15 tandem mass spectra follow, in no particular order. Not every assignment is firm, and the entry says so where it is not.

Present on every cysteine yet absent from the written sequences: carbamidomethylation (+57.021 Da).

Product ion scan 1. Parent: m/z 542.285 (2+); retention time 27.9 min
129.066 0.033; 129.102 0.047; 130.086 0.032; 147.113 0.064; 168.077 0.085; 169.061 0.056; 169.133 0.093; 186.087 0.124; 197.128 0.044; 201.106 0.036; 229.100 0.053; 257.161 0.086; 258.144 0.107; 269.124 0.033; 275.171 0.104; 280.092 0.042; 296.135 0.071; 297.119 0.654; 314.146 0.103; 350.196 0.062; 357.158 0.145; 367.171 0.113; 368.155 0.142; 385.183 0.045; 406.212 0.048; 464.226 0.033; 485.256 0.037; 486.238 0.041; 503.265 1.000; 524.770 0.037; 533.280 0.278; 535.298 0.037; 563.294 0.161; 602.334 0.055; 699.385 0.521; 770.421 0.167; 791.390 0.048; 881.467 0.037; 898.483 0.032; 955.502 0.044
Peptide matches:
* QGQAPVPMQK	99%
PTMs: none | Chemical formula: C46H78N14O14S | Calculated mass: 1082.5543 Da | Precursor neutral mass: 1082.555 Da
Identified fragments:
m/z 129.102: y_1-18
m/z 130.086: y_1-17
m/z 147.113: y_1
m/z 168.077: b_2-18
m/z 169.061: b_2-17
m/z 169.133: int(PV-28)
m/z 186.087: b_2
m/z 197.128: int(PV)
m/z 201.106: int(PM-28)
m/z 229.100: int(PM)
m/z 257.161: y_2-18
m/z 258.144: y_2-17
m/z 275.171: y_2
m/z 296.135: b_3-18
m/z 297.119: b_3-17
m/z 314.146: b_3
m/z 350.196: y_6^2
m/z 357.158: int(PMQ)
m/z 367.171: b_4-18
m/z 368.155: b_4-17
m/z 385.183: b_4
m/z 406.212: y_3
m/z 464.226: b_5-18
m/z 485.256: y_4-18
m/z 486.238: y_4-17
m/z 503.265: y_4
m/z 533.280: precursor-18^2
m/z 563.294: b_6-18
m/z 602.334: y_5
m/z 699.385: y_6
m/z 770.421: y_7
m/z 791.390: b_8-18
m/z 898.483: y_8
m/z 955.502: y_9

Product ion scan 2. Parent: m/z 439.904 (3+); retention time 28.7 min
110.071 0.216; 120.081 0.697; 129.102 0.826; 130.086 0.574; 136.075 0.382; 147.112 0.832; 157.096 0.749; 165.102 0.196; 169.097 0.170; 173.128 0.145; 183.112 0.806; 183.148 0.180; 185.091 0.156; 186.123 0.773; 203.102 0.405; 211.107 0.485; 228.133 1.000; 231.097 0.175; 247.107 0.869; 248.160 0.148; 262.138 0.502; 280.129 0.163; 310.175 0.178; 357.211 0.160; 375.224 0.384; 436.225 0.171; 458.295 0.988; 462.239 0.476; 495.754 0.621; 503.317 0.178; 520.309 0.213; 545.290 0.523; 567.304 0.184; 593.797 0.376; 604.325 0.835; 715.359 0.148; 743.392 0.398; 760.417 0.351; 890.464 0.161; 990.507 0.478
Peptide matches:
* LNVTEQEKIDK isolated at M+1	90%
PTMs: none | Chemical formula: C56H97N15O21 | Calculated mass: 1315.6983 Da | Precursor neutral mass: 1316.690 Da (M+1 peak)
Identified fragments:
m/z 129.102: y_1-18
m/z 130.086: y_1-17
m/z 147.112: y_1
m/z 203.102: int(TE-28)
m/z 211.107: b_2-17
m/z 228.133: b_2
m/z 231.097: int(TE)
m/z 262.138: y_2
m/z 310.175: b_3-17
m/z 357.211: y_3-18
m/z 375.224: y_3
m/z 436.225: y_7-18^2
m/z 495.754: y_8^2
m/z 503.317: y_4
m/z 545.290: y_9^2
m/z 593.797: y_10-17^2
m/z 743.392: y_6-17
m/z 760.417: y_6
m/z 990.507: y_8

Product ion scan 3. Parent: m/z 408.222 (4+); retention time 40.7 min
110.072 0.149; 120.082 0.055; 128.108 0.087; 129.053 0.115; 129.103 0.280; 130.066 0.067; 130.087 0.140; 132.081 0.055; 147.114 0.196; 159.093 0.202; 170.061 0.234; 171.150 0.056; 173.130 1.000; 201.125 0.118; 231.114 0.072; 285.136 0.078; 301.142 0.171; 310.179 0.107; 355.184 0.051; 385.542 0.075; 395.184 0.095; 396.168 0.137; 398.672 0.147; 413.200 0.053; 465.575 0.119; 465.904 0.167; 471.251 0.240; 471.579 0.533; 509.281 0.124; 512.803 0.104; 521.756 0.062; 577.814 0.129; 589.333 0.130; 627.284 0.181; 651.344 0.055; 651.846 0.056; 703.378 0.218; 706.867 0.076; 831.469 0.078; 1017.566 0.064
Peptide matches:
* SIQFHWKNSNQIK	99%
PTMs: none | Chemical formula: C74H112N22O20 | Calculated mass: 1628.8423 Da | Precursor neutral mass: 1628.859 Da
Identified fragments:
m/z 110.072: H immonium
m/z 120.082: F immonium
m/z 129.103: y_1-18
m/z 130.087: y_1-17
m/z 147.114: y_1
m/z 159.093: W immonium
m/z 173.130: a_2
m/z 201.125: b_2
m/z 285.136: int(FH)
m/z 385.542: y_9^3
m/z 509.281: y_8^2
m/z 577.814: y_9^2
m/z 589.333: y_5
m/z 651.344: y_10^2
m/z 651.846: y_10^2 isotope
m/z 703.378: y_6
m/z 706.867: y_11-17^2
m/z 831.469: y_7

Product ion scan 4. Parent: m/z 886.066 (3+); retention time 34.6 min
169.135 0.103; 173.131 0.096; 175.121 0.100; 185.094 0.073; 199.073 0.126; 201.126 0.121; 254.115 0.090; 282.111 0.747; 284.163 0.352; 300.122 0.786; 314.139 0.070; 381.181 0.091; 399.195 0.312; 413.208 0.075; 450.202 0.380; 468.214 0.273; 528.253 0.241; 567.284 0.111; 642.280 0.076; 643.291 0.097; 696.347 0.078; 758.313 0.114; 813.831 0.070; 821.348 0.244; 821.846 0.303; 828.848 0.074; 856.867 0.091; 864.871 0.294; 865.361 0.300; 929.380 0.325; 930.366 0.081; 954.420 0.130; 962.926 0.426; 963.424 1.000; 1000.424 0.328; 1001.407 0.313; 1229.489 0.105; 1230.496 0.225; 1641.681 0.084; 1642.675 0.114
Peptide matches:
* DTTVESVPVSPSEVNDAGDNDESHR	90%
PTMs: none | Chemical formula: C106H166N32O48 | Calculated mass: 2655.1532 Da | Precursor neutral mass: 2655.176 Da
Identified fragments:
m/z 175.121: y_1
m/z 199.073: b_2-18
m/z 284.163: int(SVP)
m/z 300.122: b_3-18
m/z 314.139: int(PSE)
m/z 399.195: b_4-18
m/z 413.208: int(ESVP)
m/z 528.253: y_4
m/z 642.280: int(PSEVND)
m/z 643.291: y_5
m/z 821.348: y_15^2
m/z 821.846: y_15^2 isotope
m/z 864.871: y_16^2
m/z 929.380: y_8
m/z 954.420: y_18-17^2
m/z 962.926: y_18^2
m/z 1000.424: y_9
m/z 1229.489: y_11
m/z 1641.681: y_15
m/z 1642.675: y_15 isotope

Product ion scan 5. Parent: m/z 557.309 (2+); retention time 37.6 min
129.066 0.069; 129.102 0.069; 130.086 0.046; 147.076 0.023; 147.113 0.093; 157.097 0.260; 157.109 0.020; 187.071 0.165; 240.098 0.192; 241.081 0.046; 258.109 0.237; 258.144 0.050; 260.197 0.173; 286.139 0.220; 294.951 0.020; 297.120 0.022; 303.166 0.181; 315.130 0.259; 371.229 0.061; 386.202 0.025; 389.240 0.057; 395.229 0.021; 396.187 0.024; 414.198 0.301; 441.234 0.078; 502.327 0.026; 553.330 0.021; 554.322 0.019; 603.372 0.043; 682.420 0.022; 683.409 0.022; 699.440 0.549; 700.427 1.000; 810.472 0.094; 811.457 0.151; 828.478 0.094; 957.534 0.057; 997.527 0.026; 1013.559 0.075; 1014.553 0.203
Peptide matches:
* VGEQPTLQ(deam)LK	99%
PTMs: deamidation on Q8 | Chemical formula: C49H84N12O17 | Calculated mass: 1112.6077 Da | Precursor neutral mass: 1112.603 Da
Identified fragments:
m/z 129.102: a_2
m/z 130.086: y_1-17
m/z 147.113: y_1
m/z 157.097: b_2
m/z 187.071: int(GE)
m/z 240.098: int(EQ-18)
m/z 258.109: int(EQ)
m/z 258.144: a_3
m/z 260.197: y_2
m/z 286.139: b_3
m/z 297.120: int(GEQ-18)
m/z 315.130: int(GEQ)
m/z 371.229: y_3-18
m/z 386.202: a_4
m/z 389.240: y_3
m/z 396.187: b_4-18
m/z 414.198: b_4
m/z 441.234: int(PTLQ(deam))
m/z 502.327: y_4
m/z 554.322: int(PTLQ(deam)L)
m/z 603.372: y_5
m/z 682.420: y_6-18
m/z 683.409: y_6-17
m/z 700.427: y_6
m/z 810.472: y_7-18
m/z 811.457: y_7-17
m/z 828.478: y_7
m/z 957.534: y_8
m/z 997.527: y_9-17
m/z 1014.553: y_9

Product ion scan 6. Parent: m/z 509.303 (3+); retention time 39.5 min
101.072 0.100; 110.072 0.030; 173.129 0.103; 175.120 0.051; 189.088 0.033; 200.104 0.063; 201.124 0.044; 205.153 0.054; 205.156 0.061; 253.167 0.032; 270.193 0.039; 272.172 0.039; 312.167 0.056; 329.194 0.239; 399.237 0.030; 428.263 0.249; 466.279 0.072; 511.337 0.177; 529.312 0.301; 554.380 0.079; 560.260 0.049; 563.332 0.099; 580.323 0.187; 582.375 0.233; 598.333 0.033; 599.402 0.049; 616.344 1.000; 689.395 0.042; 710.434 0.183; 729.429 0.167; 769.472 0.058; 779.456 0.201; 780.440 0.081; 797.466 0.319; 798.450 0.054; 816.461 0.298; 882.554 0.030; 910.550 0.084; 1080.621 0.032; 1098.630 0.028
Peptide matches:
* LRLQAQSLSTVGPR	99%
PTMs: none | Chemical formula: C65H116N22O20 | Calculated mass: 1524.8736 Da | Precursor neutral mass: 1524.887 Da
Identified fragments:
m/z 101.072: Q immonium
m/z 173.129: int(SL-28)
m/z 175.120: y_1
m/z 189.088: int(ST)
m/z 200.104: int(QA)
m/z 201.124: int(SL)
m/z 253.167: b_2-17
m/z 270.193: b_2
m/z 272.172: y_2
m/z 312.167: y_3-17
m/z 329.194: y_3
m/z 399.237: b_7^2
m/z 428.263: y_4
m/z 511.337: b_4
m/z 529.312: y_5
m/z 554.380: a_5
m/z 582.375: b_5
m/z 598.333: y_6-18
m/z 616.344: y_6
m/z 710.434: b_6
m/z 729.429: y_7
m/z 769.472: a_7
m/z 779.456: b_7-18
m/z 780.440: b_7-17
m/z 797.466: b_7
m/z 798.450: y_8-18
m/z 816.461: y_8
m/z 882.554: a_8
m/z 910.550: b_8
m/z 1080.621: b_10-18
m/z 1098.630: b_10

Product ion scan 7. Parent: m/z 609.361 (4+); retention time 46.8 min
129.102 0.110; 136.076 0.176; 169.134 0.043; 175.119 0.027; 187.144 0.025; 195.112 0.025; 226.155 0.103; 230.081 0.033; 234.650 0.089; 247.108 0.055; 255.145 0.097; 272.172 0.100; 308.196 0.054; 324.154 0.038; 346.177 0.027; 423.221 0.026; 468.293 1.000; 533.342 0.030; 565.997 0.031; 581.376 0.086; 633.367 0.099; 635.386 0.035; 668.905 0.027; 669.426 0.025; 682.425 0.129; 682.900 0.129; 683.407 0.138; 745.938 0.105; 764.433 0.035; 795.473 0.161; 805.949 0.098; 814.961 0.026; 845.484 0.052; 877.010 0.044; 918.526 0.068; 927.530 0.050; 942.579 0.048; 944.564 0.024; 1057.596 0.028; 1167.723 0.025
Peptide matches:
* PKPPIPAKPQLPPEVYTIPVPR	90%
PTMs: none | Chemical formula: C117H188N28O28 | Calculated mass: 2433.4148 Da | Precursor neutral mass: 2433.415 Da
Identified fragments:
m/z 136.076: Y immonium
m/z 175.119: y_1
m/z 195.112: int(PP)
m/z 226.155: b_2
m/z 234.650: y_4^2
m/z 255.145: y_2-17
m/z 272.172: y_2
m/z 308.196: int(PPI)
m/z 324.154: int(PPE)
m/z 423.221: int(PPEV)
m/z 468.293: y_4
m/z 533.342: b_5
m/z 581.376: y_5
m/z 635.386: int(PAKPQL)
m/z 682.425: y_6
m/z 745.938: b_14^2
m/z 795.473: b_15^2
m/z 845.484: y_7
m/z 877.010: b_16^2
m/z 918.526: b_17-18^2
m/z 927.530: b_17^2
m/z 944.564: y_8
m/z 1167.723: b_11

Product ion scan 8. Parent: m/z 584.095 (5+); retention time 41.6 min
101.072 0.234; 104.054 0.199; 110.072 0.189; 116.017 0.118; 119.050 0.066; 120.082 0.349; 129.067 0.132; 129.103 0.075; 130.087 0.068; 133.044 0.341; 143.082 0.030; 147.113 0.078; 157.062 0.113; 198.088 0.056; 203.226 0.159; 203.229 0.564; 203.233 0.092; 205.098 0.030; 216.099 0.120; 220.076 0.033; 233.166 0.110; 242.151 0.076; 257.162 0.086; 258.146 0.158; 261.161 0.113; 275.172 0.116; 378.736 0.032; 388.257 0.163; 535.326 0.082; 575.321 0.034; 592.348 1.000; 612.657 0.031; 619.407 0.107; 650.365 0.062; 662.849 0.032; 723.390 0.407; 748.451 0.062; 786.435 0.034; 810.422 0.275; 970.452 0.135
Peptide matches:
* RHVLIHTGERPFQCSQCSMGFIQK	90%
PTMs: only the fixed ones | Chemical formula: C125H198N40O35S3 | Calculated mass: 2915.4105 Da | Precursor neutral mass: 2915.439 Da
Identified fragments:
m/z 101.072: Q immonium
m/z 104.054: M immonium
m/z 110.072: H immonium
m/z 120.082: F immonium
m/z 129.103: y_1-18
m/z 130.087: y_1-17
m/z 133.044: C(cam) immonium
m/z 147.113: y_1
m/z 198.088: int(SQ-18)
m/z 205.098: int(GF)
m/z 216.099: int(SQ)
m/z 233.166: int(FI-28)
m/z 242.151: int(IQ)
m/z 257.162: y_2-18
m/z 258.146: y_2-17
m/z 261.161: int(FI)
m/z 275.172: y_2
m/z 378.736: b_6^2
m/z 388.257: y_3
m/z 535.326: y_4
m/z 575.321: y_5-17
m/z 592.348: y_5
m/z 619.407: b_5
m/z 723.390: y_6
m/z 786.435: b_13^2
m/z 810.422: y_7
m/z 970.452: y_8

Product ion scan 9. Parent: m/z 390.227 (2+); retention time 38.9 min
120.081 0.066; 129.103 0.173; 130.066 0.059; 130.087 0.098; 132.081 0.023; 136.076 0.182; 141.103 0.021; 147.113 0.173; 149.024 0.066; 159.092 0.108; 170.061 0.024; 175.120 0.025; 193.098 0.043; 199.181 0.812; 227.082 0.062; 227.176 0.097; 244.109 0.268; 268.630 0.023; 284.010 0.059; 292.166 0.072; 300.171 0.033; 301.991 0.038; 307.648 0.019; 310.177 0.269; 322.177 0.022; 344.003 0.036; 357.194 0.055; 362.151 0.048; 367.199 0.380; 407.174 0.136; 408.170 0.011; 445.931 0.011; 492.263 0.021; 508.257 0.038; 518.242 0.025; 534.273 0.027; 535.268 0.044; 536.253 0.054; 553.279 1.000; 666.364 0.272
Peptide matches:
* IIWGYK	70%
* LLWGYK	30%
Leucine and isoleucine cannot be told apart here.
Precursor neutral mass: 778.439 Da
Identified fragments (first sequence):
m/z 129.103: y_1-18
m/z 130.087: y_1-17
m/z 136.076: Y immonium
m/z 147.113: y_1
m/z 159.092: W immonium
m/z 199.181: a_2
m/z 227.176: b_2
m/z 244.109: int(WG)
m/z 268.630: y_4-17^2
m/z 292.166: y_2-18
m/z 300.171: int(IW)
m/z 310.177: y_2
m/z 357.194: int(IWG)
m/z 367.199: y_3
m/z 407.174: int(WGY)
m/z 535.268: y_4-18
m/z 536.253: y_4-17
m/z 553.279: y_4
m/z 666.364: y_5

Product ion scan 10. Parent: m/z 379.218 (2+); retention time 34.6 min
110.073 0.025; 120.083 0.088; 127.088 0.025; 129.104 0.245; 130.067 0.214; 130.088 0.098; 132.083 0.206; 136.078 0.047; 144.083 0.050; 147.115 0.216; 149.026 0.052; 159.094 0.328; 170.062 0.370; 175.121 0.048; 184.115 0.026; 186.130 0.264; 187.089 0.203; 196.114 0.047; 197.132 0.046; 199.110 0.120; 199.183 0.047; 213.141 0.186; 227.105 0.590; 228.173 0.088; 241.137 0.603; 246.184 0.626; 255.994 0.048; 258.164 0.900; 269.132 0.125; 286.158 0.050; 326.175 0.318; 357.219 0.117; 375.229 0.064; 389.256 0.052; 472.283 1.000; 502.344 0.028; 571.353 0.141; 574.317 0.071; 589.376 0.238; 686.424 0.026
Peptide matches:
* WVPEVK	99%
PTMs: none | Chemical formula: C37H56N8O9 | Calculated mass: 756.4170 Da | Precursor neutral mass: 756.421 Da
Identified fragments:
m/z 129.104: y_1-18
m/z 130.088: y_1-17
m/z 147.115: y_1
m/z 159.094: W immonium
m/z 197.132: int(VP)
m/z 199.110: int(PE-28)
m/z 227.105: int(PE)
m/z 228.173: y_2-18
m/z 246.184: y_2
m/z 258.164: a_2
m/z 286.158: b_2
m/z 326.175: int(VPE)
m/z 357.219: y_3-18
m/z 375.229: y_3
m/z 472.283: y_4
m/z 571.353: y_5

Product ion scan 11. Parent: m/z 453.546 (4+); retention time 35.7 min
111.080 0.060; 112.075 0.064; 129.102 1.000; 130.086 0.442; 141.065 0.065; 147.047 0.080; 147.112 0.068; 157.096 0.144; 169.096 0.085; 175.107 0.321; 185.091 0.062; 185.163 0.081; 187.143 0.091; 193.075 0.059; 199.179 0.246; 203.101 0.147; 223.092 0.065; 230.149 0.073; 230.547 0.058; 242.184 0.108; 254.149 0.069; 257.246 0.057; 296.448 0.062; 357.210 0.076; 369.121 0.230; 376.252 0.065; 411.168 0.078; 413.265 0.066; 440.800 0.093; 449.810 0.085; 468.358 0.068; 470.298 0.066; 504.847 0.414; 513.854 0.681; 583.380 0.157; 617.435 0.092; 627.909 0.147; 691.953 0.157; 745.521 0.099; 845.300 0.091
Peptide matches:
* TTLIKIDPALKIKTKK	99%
PTMs: none | Chemical formula: C84H155N21O22 | Calculated mass: 1810.1656 Da | Precursor neutral mass: 1810.155 Da
Identified fragments:
m/z 129.102: y_1-18
m/z 130.086: y_1-17
m/z 147.112: y_1
m/z 169.096: int(PA)
m/z 175.107: a_2
m/z 185.091: b_2-18
m/z 203.101: b_2
m/z 230.149: int(KT)
m/z 242.184: int(IK)
m/z 357.210: int(KID)
m/z 376.252: y_3
m/z 470.298: int(IKID)
m/z 504.847: y_9-18^2
m/z 513.854: y_9^2
m/z 617.435: y_5
m/z 627.909: y_11^2
m/z 691.953: y_12^2
m/z 745.521: y_6

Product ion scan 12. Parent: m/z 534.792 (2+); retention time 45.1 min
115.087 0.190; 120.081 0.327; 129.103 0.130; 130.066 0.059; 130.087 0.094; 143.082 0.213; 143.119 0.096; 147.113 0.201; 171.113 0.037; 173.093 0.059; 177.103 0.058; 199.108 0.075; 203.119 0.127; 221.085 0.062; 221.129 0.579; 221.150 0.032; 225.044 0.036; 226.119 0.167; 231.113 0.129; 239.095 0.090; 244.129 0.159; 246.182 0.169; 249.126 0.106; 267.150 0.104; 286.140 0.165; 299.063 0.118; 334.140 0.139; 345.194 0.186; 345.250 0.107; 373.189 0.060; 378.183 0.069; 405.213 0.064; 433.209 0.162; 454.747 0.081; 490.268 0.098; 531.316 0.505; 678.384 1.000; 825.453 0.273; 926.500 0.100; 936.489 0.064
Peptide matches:
* AATFFGEVVK	99%
PTMs: none | Chemical formula: C51H77N11O14 | Calculated mass: 1067.5651 Da | Precursor neutral mass: 1067.569 Da
Identified fragments:
m/z 115.087: a_2
m/z 120.081: F immonium
m/z 129.103: y_1-18
m/z 130.087: y_1-17
m/z 143.082: b_2
m/z 147.113: y_1
m/z 173.093: int(AT)
m/z 221.129: int(TF-28)
m/z 226.119: b_3-18
m/z 231.113: int(TF-18)
m/z 244.129: b_3
m/z 246.182: y_2
m/z 249.126: int(TF)
m/z 286.140: int(GEV)
m/z 334.140: int(FGE)
m/z 345.250: y_3
m/z 373.189: b_4-18
m/z 433.209: int(FGEV)
m/z 454.747: y_8-18^2
m/z 490.268: y_9-18^2
m/z 531.316: y_5
m/z 678.384: y_6
m/z 825.453: y_7
m/z 926.500: y_8

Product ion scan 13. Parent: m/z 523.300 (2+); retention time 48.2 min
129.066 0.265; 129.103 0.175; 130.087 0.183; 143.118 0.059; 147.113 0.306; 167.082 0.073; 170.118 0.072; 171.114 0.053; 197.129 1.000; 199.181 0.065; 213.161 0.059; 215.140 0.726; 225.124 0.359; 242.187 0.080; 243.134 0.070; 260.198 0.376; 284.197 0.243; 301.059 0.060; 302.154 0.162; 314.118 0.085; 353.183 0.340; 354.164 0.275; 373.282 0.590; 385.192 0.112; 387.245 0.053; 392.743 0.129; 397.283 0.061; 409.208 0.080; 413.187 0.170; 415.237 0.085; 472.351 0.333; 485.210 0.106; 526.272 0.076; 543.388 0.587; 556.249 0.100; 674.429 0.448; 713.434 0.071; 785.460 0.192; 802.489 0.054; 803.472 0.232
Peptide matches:
* EIQ(deam)MAVLLK	90%
PTMs: deamidation on Q3 | Chemical formula: C47H84N10O14S | Calculated mass: 1044.5889 Da | Precursor neutral mass: 1044.585 Da
Identified fragments:
m/z 129.103: y_1-18
m/z 130.087: y_1-17
m/z 143.118: int(AV-28)
m/z 147.113: y_1
m/z 171.114: int(AV)
m/z 213.161: int(VL)
m/z 215.140: a_2
m/z 225.124: b_2-18
m/z 242.187: y_2-18
m/z 243.134: b_2
m/z 260.198: y_2
m/z 284.197: int(AVL)
m/z 302.154: int(MAV)
m/z 354.164: b_3-18
m/z 373.282: y_3
m/z 397.283: int(AVLL)
m/z 415.237: int(MAVL)
m/z 472.351: y_4
m/z 485.210: b_4-18
m/z 543.388: y_5
m/z 556.249: b_5-18
m/z 674.429: y_6
m/z 803.472: y_7

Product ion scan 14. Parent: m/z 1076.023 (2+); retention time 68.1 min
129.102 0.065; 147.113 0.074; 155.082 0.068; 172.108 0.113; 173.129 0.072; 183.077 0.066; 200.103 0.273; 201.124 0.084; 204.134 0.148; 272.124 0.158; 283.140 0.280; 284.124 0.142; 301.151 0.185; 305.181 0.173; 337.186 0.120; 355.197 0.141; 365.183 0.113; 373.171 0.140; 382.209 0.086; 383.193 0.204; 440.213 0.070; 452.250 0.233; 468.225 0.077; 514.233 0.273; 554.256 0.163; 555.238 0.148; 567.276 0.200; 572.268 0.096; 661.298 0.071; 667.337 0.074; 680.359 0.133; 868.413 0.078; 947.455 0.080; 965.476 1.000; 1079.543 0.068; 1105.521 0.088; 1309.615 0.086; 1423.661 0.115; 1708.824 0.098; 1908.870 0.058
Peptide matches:
* QATVGDINTER(cit)PGMLDFTGK	90%
* QATVGDIN(deam)TERPGMLDFTGK	10%
The doubt is over which residue is modified.
PTMs: citrullination on R11 | Chemical formula: C91H147N25O33S | Calculated mass: 2150.0314 Da | Precursor neutral mass: 2150.031 Da
Identified fragments (first sequence):
m/z 129.102: y_1-18
m/z 147.113: y_1
m/z 155.082: int(PG)
m/z 172.108: a_2
m/z 173.129: int(TV-28)
m/z 183.077: b_2-17
m/z 200.103: b_2
m/z 201.124: int(TV)
m/z 204.134: y_2
m/z 272.124: int(VGD)
m/z 283.140: b_3-18
m/z 284.124: b_3-17
m/z 301.151: b_3
m/z 305.181: y_3
m/z 373.171: int(TVGD)
m/z 382.209: b_4-18
m/z 383.193: b_4-17
m/z 440.213: b_5-17
m/z 452.250: y_4
m/z 514.233: int(PGMLD)
m/z 554.256: b_6-18
m/z 555.238: b_6-17
m/z 567.276: y_5
m/z 572.268: b_6
m/z 661.298: int(PGMLDF)
m/z 667.337: b_7-18
m/z 680.359: y_6
m/z 965.476: y_9

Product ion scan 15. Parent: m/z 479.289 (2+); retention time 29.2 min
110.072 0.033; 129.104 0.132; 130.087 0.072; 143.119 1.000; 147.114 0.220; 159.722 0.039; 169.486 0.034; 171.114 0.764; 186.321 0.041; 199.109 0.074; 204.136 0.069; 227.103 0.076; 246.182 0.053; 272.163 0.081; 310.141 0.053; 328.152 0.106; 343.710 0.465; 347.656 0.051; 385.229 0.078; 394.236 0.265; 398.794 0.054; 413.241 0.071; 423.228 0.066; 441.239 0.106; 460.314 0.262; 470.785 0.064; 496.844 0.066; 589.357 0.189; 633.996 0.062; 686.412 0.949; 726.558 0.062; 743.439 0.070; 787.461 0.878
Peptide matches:
* AVTPETIVK	99%
PTMs: none | Chemical formula: C43H76N10O14 | Calculated mass: 956.5542 Da | Precursor neutral mass: 956.563 Da
Identified fragments:
m/z 129.104: y_1-18
m/z 130.087: y_1-17
m/z 143.119: a_2
m/z 147.114: y_1
m/z 171.114: b_2
m/z 199.109: int(TP)
m/z 227.103: int(PE)
m/z 246.182: y_2
m/z 272.163: b_3
m/z 310.141: int(TPE-18)
m/z 328.152: int(TPE)
m/z 343.710: y_6^2
m/z 385.229: y_7-18^2
m/z 394.236: y_7^2
m/z 441.239: int(PETI)
m/z 460.314: y_4
m/z 589.357: y_5
m/z 686.412: y_6
m/z 787.461: y_7

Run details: The biological source of the sample is Homo sapiens. Digestion enzyme: trypsin. Spectra were acquired by HCD fragmentation.